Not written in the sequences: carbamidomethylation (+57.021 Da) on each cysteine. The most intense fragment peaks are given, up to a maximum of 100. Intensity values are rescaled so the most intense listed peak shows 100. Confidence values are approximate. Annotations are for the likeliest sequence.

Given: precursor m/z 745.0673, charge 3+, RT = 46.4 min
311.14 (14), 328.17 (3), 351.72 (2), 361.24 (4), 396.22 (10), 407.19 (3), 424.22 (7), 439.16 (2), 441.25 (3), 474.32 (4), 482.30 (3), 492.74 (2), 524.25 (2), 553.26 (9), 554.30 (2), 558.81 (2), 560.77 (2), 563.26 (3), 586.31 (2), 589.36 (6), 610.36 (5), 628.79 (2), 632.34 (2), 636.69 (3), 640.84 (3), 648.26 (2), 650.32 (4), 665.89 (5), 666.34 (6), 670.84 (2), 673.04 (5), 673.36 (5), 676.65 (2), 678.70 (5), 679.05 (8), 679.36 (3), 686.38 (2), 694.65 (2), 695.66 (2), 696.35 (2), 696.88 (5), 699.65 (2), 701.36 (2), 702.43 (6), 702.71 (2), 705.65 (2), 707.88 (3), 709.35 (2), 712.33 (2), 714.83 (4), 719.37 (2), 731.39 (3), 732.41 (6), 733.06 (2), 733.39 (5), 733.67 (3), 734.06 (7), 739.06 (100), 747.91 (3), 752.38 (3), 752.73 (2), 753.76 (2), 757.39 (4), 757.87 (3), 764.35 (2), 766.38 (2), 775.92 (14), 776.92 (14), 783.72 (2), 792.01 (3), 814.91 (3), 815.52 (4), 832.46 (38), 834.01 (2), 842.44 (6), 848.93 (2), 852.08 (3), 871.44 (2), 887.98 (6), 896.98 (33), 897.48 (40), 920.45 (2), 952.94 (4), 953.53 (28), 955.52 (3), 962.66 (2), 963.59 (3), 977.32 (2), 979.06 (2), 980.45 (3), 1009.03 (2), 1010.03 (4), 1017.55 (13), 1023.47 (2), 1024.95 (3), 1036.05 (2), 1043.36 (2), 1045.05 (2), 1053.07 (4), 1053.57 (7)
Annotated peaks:
b3-NH3 311.14
b3 328.17
y6²⁺ 351.72
b4-NH3 424.22
b4 441.25
y4 474.32
b5-NH3 553.26
y5 589.36
y10²⁺ 610.36
y11-H2O²⁺ 665.89
b6-NH3 666.34
y17³⁺ 678.70
y6 702.43
y12²⁺ 732.41
p-H2O³⁺ 739.06
b13-H2O²⁺ 757.39
b13-NH3²⁺ 757.87
b13²⁺ 766.38
y13²⁺ 775.92
y7 815.52
y14²⁺ 832.46
b15-H2O²⁺ 871.44
y15-H2O²⁺ 887.98
y15²⁺ 896.98
y15²⁺ M+1 897.48
y16²⁺ 953.53
y17-NH3²⁺ 1009.03
y17²⁺ 1017.55
y18²⁺ 1053.07
y18²⁺ M+1 1053.57
ID: QAQIELSDEEKFIIDLLTK
Reliability: almost certain
Modifications: none
Molecular formula: C100H165N23O34
Theoretical neutral mass: 2232.1889 Da
Error: -4.0 ppm
Share of listed intensity explained: 64%
Bonds covered: 12 of 18
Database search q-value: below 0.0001
Residues whose order the peaks leave open: D8-E9, E10-F12, L16-K19

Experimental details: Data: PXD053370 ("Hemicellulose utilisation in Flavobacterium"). The sample material stems from Flavobacterium sp. F52. Sample details: strain: DSM2064 (UW101); material: whole cells; medium: minimal A medium with xyloglucan. Digest: trypsin. The instrument in this experiment was Orbitrap Fusion.